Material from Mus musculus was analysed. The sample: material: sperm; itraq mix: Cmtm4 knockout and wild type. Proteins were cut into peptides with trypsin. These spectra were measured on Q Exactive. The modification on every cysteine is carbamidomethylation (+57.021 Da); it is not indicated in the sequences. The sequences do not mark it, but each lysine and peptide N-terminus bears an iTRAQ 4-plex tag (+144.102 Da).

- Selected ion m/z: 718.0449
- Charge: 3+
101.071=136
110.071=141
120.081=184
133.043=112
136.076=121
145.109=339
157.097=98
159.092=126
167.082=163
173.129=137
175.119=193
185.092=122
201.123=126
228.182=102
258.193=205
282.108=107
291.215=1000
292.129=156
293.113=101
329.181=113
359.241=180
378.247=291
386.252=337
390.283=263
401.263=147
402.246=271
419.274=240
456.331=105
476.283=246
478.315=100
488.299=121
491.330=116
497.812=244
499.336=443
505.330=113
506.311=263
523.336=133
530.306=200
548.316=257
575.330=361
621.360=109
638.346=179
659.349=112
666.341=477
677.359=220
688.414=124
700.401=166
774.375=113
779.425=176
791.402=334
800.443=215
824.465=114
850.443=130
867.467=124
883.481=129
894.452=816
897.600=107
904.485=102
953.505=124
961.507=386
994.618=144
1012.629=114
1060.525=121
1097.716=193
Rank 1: LQIWDTAGQESFRSITR
Confidence in the match: good, 90%
Mods: only the fixed ones; Elemental formula: C92[13C]3H150N27[15N]O29; Precursor mass error: -3.1 ppm; Explained intensity: 20%; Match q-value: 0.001; Neutral mass: 2151.113 Da
Ion assignments:
Imm-Q	101.071
Imm-F	120.081
cleaved tag	145.109
Imm-W	159.092
y1+	175.119
b1+	258.193
b2+	386.252
y4+	476.283
b3+	499.336
b5+	800.443
b6-H2O+	883.481